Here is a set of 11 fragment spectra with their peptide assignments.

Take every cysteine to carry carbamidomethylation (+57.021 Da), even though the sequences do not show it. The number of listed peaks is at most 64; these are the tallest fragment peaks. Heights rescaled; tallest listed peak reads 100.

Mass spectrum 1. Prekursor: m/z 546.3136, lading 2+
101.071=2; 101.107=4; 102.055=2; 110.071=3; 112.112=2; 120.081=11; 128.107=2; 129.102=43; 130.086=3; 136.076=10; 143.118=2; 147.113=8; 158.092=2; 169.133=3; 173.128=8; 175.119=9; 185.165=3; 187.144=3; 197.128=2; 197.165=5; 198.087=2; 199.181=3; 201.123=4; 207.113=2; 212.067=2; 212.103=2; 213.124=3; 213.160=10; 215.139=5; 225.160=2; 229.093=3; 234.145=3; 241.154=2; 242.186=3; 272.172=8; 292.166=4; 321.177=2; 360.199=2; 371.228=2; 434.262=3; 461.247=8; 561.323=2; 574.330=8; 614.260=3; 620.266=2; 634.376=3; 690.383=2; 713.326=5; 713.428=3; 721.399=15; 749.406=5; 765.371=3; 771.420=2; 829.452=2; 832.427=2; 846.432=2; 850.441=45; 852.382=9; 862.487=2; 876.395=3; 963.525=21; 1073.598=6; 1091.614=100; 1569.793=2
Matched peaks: 175.119 -> y1 +R, 360.199 -> y4 +AGG, 461.247 -> y5 +T, 574.330 -> y6 +I, 721.399 -> y7 +F, 850.441 -> y8 +E, 963.525 -> y9 +I, 242.186 -> b2 +KI, 371.228 -> b3 +E, 158.092 -> y1-NH3, 832.427 -> y8-H2O, 225.160 -> b2-NH3, 101.107 -> a1, 1091.614 -> parent, 102.055 -> Imm-E, 120.081 -> Imm-F
Match: KIEFITAGGR
Probability: 99%
Theoretical neutral mass: 1090.6135 Da; Matched intensity: 53%; Observed mass: 1090.613 Da

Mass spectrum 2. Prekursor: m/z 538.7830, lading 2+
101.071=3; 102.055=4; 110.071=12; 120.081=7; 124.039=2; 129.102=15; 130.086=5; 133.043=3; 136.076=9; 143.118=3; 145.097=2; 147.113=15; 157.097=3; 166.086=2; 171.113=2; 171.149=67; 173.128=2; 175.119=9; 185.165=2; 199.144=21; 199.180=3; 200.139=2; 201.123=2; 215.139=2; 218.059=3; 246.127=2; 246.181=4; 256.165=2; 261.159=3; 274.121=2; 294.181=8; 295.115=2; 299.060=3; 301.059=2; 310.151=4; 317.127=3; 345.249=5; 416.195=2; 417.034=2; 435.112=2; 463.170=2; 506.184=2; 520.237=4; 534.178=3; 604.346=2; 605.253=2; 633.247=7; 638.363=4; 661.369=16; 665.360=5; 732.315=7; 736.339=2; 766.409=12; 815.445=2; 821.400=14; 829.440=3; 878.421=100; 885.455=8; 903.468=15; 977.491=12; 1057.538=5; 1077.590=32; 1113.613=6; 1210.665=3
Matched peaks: 147.113 -> y1 +K, 246.181 -> y2 +V, 345.249 -> y3 +V, 604.346 -> y5 +CV, 661.369 -> y6 +G, 821.400 -> y7 +C, 878.421 -> y8 +G, 977.491 -> y9 +V, 199.144 -> b2 +VV, 256.165 -> b3 +G, 416.195 -> b4 +C, 633.247 -> b6 +GC, 732.315 -> b7 +V, 129.102 -> y1-H2O, 130.086 -> y1-NH3, 171.149 -> a2, 605.253 -> a6, 157.097 -> int(VG), 218.059 -> int(GC), 317.127 -> int(VGC), 435.112 -> int(GCGC), 133.043 -> Imm-C(cam)
Match: VVGCGCVVVK
Probability: 99%
Theoretical neutral mass: 1075.5518 Da; Matched intensity: 61%; Observed mass: 1075.551 Da

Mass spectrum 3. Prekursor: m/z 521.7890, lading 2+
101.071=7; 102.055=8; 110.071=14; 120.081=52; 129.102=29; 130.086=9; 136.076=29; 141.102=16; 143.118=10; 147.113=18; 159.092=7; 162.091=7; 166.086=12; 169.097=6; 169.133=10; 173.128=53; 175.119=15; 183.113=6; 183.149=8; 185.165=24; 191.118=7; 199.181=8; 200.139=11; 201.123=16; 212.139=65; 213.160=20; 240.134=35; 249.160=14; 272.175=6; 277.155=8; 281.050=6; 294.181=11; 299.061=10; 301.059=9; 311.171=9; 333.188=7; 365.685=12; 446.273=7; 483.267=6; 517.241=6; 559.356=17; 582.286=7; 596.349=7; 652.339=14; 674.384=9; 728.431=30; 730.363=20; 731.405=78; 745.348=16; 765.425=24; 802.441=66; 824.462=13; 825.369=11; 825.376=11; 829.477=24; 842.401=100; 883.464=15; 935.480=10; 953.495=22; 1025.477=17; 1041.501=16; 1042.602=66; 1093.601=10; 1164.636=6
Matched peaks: 175.119 -> y1 +R, 272.175 -> y2 +P, 483.267 -> y4 +NP, 596.349 -> y5 +L, 824.462 -> y7 +DL, 191.118 -> a2, 120.081 -> Imm-F
Match: FADLLNPPR
Probability: 90%
Theoretical neutral mass: 1041.5607 Da; Matched intensity: 9%; Observed mass: 1041.563 Da

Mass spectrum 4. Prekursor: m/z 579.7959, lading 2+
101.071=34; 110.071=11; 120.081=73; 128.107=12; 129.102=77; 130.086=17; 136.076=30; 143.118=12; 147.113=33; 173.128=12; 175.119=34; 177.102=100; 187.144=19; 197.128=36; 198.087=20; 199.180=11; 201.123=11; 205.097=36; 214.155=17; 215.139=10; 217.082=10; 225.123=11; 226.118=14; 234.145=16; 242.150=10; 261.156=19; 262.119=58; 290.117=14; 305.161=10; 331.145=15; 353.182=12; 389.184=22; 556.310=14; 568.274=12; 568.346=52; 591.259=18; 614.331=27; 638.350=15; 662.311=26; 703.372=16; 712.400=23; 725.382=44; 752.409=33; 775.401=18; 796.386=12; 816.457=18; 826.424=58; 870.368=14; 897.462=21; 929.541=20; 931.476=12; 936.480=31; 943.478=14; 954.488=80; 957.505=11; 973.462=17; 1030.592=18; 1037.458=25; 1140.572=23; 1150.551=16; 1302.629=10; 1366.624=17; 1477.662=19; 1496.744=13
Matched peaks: 147.113 -> y1 +K, 234.145 -> y2 +S, 638.350 -> y6, 725.382 -> y7 +S, 826.424 -> y8 +T, 897.462 -> y9 +A, 954.488 -> y10 +G, 205.097 -> b2 +GF, 262.119 -> b3 +G, 129.102 -> y1-H2O, 130.086 -> y1-NH3, 936.480 -> y10-H2O, 177.102 -> a2, 120.081 -> Imm-F
Match: GFGATSSGFISK
Probability: 99%
Theoretical neutral mass: 1157.5717 Da; Matched intensity: 42%; Observed mass: 1157.577 Da

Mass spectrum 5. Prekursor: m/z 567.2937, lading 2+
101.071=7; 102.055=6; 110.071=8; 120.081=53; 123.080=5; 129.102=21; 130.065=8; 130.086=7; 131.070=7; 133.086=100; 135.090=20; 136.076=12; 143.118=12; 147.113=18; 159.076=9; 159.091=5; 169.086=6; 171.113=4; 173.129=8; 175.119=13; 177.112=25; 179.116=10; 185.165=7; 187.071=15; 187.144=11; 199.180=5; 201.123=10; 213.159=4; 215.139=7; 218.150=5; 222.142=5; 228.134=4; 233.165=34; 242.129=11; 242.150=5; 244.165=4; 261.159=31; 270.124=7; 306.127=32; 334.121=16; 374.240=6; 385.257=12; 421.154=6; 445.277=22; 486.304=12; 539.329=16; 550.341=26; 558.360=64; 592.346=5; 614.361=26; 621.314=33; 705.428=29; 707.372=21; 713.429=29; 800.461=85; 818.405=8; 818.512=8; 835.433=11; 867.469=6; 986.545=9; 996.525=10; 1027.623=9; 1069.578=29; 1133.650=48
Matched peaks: 175.119 -> y1 +R, 385.257 -> y3 +PL, 486.304 -> y4 +T, 614.361 -> y5 +Q, 713.429 -> y6 +V, 800.461 -> y7 +S, 986.545 -> y8 +W, 334.121 -> b2 +M[Oxidation]W, 421.154 -> b3 +S, 270.124 -> b2-CH4SO, 306.127 -> a2, 101.071 -> Imm-Q, 159.091 -> Imm-W
Match: M[Oxidation]WSVQTPLR
Probability: 99%
Theoretical neutral mass: 1132.5699 Da; Matched intensity: 23%; Observed mass: 1132.573 Da

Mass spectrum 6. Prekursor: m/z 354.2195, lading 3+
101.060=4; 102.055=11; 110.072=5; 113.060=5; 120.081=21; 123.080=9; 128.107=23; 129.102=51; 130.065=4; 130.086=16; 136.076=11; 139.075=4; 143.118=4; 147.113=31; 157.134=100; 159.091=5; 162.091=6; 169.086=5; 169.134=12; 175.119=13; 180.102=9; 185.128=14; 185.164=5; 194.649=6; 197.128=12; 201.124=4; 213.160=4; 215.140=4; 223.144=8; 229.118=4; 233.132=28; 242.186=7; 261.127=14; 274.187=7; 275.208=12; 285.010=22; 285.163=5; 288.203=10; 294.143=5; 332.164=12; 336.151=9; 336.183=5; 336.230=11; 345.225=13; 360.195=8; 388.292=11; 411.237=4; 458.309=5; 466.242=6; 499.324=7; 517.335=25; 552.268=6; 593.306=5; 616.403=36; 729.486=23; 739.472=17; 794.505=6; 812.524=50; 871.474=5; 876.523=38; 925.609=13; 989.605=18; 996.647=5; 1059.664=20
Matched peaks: 147.113 -> y1 +K, 275.208 -> y2 +K, 388.292 -> y3 +L, 194.649 -> y3(2+), 517.335 -> y4 +E, 616.403 -> y5 +V, 729.486 -> y6 +L, 876.523 -> y7 +M[Oxidation], 989.605 -> y8 +I, 185.128 -> b2 +AI, 332.164 -> b3 +M[Oxidation], 129.102 -> y1-H2O, 130.086 -> y1-NH3, 499.324 -> y4-H2O, 812.524 -> y7-CH4SO, 925.609 -> y8-CH4SO, 157.134 -> a2, 360.195 -> int(M[Oxidation]LV), 102.055 -> Imm-E
Match: AIM[Oxidation]LVELKK
Probability: 99%
Theoretical neutral mass: 1059.6362 Da; Matched intensity: 55%; Observed mass: 1059.637 Da

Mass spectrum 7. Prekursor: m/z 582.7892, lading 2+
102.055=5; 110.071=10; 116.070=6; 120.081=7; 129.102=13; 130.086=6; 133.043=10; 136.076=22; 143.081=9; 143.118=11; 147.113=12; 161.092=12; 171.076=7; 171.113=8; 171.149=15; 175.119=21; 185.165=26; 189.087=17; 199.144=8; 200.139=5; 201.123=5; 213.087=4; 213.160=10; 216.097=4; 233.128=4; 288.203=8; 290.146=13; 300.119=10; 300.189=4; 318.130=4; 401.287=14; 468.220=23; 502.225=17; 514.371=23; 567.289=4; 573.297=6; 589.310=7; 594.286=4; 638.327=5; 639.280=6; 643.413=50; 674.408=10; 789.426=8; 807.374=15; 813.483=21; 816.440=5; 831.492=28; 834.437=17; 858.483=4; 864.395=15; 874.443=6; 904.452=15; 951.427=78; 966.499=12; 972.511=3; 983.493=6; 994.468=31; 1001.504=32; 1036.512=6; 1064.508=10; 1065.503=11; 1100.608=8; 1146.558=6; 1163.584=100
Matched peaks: 147.113 -> y1 +K, 674.408 -> y6, 834.437 -> y7 +C, 994.468 -> y8 +C, 1065.503 -> y9 +A, 171.113 -> b2 +VA, 129.102 -> y1-H2O, 130.086 -> y1-NH3, 143.118 -> a2, 133.043 -> Imm-C(cam)
Match: VACCTVDVLK
Probability: 90%
Theoretical neutral mass: 1163.5679 Da; Matched intensity: 14%; Observed mass: 1163.564 Da

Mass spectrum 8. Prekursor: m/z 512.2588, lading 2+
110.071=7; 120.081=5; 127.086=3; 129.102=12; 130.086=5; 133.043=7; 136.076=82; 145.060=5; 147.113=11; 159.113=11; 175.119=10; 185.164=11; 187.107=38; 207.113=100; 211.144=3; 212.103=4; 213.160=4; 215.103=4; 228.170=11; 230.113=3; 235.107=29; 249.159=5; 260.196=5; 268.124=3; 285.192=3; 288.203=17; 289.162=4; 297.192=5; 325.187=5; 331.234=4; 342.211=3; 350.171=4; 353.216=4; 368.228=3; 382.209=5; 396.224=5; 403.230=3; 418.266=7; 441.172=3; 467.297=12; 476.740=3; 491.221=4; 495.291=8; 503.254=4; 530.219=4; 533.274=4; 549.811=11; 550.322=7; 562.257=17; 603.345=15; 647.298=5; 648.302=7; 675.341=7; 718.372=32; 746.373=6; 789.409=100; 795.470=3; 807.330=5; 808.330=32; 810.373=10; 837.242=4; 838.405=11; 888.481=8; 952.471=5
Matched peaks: 147.113 -> y1 +K, 260.196 -> y2 +L, 331.234 -> y3 +A, 418.266 -> y4 +S, 603.345 -> y6 +NA, 718.372 -> y7 +D, 789.409 -> y8 +A, 952.471 -> y9 +Y, 476.740 -> y9(2+), 235.107 -> b2 +AY, 129.102 -> y1-H2O, 130.086 -> y1-NH3, 207.113 -> a2, 503.254 -> parent-H2O(2+), 212.103 -> int(ASA-H2O), 230.113 -> int(ASA), 136.076 -> Imm-Y
Match: AYADNASALK
Probability: 99%
Theoretical neutral mass: 1022.5033 Da; Matched intensity: 54%; Observed mass: 1022.503 Da

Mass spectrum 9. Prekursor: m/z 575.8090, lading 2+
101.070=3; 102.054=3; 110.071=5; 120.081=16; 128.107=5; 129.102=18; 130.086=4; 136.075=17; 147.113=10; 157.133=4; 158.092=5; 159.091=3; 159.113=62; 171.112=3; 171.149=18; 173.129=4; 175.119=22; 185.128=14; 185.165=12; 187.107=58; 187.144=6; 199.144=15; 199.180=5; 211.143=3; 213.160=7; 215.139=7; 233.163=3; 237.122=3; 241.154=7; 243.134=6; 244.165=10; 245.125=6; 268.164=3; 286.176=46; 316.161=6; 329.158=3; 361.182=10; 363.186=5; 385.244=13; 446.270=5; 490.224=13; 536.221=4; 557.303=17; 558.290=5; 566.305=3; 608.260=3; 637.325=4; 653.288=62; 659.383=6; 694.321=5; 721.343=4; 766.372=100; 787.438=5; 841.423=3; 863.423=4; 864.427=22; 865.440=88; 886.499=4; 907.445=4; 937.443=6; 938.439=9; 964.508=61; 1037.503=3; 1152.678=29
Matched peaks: 175.119 -> y1 +R, 361.182 -> y3 +GE, 490.224 -> y4 +E, 653.288 -> y5 +Y, 766.372 -> y6 +L, 865.440 -> y7 +V, 964.508 -> y8 +V, 187.107 -> b2 +SV, 286.176 -> b3 +V, 385.244 -> b4 +V, 158.092 -> y1-NH3, 268.164 -> b3-H2O, 159.113 -> a2, 171.149 -> int(VV-CO), 185.165 -> int(VL-CO), 199.144 -> int(VV), 213.160 -> int(VL), 102.054 -> Imm-E, 136.075 -> Imm-Y
Match: SVVVLYEGER
Probability: 99%
Theoretical neutral mass: 1149.6030 Da; Matched intensity: 67%; Observed mass: 1149.603 Da

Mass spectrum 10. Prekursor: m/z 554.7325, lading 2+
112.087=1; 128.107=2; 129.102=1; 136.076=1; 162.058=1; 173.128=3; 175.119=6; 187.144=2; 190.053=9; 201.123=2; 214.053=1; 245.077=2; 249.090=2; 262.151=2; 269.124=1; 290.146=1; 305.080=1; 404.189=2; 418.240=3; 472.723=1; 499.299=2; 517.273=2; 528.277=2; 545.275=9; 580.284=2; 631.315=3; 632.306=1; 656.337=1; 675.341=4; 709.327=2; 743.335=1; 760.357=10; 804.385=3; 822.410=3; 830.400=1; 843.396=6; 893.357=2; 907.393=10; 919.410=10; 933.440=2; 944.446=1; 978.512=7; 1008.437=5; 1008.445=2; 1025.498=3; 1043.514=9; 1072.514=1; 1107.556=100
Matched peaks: 175.119 -> y1 +R, 262.151 -> y2 +S, 418.240 -> y4 +GV, 675.341 -> y6 +QE, 804.385 -> y7 +E, 919.410 -> y8 +D, 190.053 -> b1 +[Acetyl]-M[Oxidation], 305.080 -> b2 +D, 162.058 -> a1, 112.087 -> Imm-R-NH3
Match: [Acetyl]-M[Oxidation]DEQEGVSR
Probability: 99%
Theoretical neutral mass: 1107.4503 Da; Matched intensity: 16%; Observed mass: 1107.450 Da

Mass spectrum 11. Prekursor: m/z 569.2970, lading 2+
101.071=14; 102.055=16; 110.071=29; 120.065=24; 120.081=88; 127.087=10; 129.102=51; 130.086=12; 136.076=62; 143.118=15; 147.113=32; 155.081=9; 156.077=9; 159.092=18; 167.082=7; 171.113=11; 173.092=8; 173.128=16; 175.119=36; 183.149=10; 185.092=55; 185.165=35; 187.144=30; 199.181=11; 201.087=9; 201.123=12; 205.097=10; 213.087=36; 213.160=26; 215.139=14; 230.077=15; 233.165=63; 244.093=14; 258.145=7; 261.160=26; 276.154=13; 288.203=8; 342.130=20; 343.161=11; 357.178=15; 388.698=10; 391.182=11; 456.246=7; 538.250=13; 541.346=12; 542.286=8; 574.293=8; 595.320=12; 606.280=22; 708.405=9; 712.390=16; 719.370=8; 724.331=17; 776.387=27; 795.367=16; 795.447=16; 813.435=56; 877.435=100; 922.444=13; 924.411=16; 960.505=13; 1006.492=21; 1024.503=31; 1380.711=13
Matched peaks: 175.119 -> y1 +R, 606.280 -> y4 +FM[Oxidation]H, 719.370 -> y5 +L, 776.387 -> y6 +G, 388.698 -> y6(2+), 877.435 -> y7 +T, 1024.503 -> y8 +F, 261.160 -> b2 +IF, 542.286 -> y4-CH4SO, 712.390 -> y6-CH4SO, 813.435 -> y7-CH4SO, 960.505 -> y8-CH4SO, 1006.492 -> y8-H2O, 233.165 -> a2, 110.071 -> Imm-H, 120.081 -> Imm-F
Match: IFTGLFM[Oxidation]HR
Probability: 99%
Theoretical neutral mass: 1136.5801 Da; Matched intensity: 40%; Observed mass: 1136.579 Da

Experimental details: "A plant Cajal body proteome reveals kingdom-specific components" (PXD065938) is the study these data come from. This one is from Nicotiana benthamiana. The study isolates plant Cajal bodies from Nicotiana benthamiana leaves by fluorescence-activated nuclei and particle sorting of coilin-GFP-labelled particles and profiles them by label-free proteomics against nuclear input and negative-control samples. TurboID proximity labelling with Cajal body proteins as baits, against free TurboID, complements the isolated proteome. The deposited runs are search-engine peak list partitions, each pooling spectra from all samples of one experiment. Digestion of the proteins employed trypsin. Processing: isotope clusters collapsed and converted to charge 1; other peaks left as measured.